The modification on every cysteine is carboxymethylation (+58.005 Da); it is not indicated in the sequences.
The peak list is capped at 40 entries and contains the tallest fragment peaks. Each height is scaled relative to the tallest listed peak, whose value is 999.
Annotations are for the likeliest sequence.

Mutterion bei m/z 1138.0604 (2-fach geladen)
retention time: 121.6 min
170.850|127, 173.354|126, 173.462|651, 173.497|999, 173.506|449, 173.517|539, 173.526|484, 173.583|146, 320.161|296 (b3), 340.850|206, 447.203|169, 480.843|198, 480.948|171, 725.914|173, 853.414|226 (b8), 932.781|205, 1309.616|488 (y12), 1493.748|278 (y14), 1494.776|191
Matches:
#1 TAFISDFAITADENTFVGDIK: tentative
Observed mass: 2274.106 Da

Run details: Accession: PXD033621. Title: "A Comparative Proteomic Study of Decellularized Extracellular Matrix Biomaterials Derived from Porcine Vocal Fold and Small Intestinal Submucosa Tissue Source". Source species: Sus scrofa. Sample details: material: vocal fold; treatment: decellularized. Digestion of the proteins employed trypsin. Mass spectrometer used: Orbitrap Fusion.